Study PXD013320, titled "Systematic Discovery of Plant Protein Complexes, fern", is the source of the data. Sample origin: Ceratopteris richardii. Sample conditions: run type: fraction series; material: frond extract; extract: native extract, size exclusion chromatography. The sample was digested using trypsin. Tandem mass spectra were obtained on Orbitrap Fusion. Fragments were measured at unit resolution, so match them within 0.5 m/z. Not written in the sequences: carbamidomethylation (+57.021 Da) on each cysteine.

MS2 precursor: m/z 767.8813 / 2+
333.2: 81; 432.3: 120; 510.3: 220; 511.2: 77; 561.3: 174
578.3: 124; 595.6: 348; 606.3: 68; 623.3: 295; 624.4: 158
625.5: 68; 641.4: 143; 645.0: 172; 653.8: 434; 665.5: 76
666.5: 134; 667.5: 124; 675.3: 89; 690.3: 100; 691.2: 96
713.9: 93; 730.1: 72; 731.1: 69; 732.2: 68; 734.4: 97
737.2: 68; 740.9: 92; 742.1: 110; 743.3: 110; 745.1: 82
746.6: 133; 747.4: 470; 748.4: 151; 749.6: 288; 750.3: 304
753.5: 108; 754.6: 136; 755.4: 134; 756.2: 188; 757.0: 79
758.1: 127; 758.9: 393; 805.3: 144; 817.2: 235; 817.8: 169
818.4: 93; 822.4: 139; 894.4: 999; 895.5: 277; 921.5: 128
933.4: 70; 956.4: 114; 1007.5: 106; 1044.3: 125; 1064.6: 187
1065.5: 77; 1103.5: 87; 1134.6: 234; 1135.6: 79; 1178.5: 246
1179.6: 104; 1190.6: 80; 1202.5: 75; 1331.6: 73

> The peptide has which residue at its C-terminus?
Lysine, i.e. K.

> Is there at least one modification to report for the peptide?
The answer is no.

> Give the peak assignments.
333.2 y(3), 432.3 y(4), 561.3 y(5), 747.4 y(6), 894.4 y(7), 1007.5 y(8), 1064.6 y(9), 1178.5 y(10), 653.8 y(11)^2, 641.4 b(6), 1103.5 b(9), 1202.5 b(10), 1331.6 b(11), 510.3 b(5)-18, 623.3 b(6)-18, 956.4 b(8)-18, 758.9 p-18^2, 748.4 y(6)+i, 895.5 y(7)+i, 1065.5 y(9)+i, 1179.6 y(10)+i

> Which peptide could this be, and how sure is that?
  EVQNGIFWEVEGK (near certain)

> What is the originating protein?
TCTP domain-containing protein (KP509_36G052900, A0A8T2QBY6), residues 22 to 34.

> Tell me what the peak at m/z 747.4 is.
m/z 747.4 is identified as y(6), representing the last 6 residues (WEVEGK), charge 1+.

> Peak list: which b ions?
b6, b9, b10 and b11.